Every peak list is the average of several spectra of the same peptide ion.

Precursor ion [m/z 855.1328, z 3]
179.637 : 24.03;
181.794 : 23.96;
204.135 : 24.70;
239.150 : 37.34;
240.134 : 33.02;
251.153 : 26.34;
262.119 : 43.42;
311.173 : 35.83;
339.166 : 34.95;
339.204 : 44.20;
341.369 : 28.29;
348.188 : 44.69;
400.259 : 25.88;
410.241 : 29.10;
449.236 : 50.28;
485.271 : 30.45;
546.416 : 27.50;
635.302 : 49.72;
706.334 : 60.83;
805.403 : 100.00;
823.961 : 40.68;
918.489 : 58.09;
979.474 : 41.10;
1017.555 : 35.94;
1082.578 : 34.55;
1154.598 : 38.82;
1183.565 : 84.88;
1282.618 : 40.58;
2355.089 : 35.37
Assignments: 204.135 is y2, 348.188 is y4, 449.236 is y5, 635.302 is y7, 706.334 is y8, 805.403 is y9, 918.489 is y10, 1017.555 is y11, 485.271 is b4, 239.150 is b2-H2O, 240.134 is b2-NH3
Candidate peptides:
#1 KQDILEAIRDHQVVIVAGETGSGK 0.90
Calculated monoisotopic mass: 2562.3766 Da

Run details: Taxonomy: Escherichia coli. For these spectra the fragmentation method was HCD.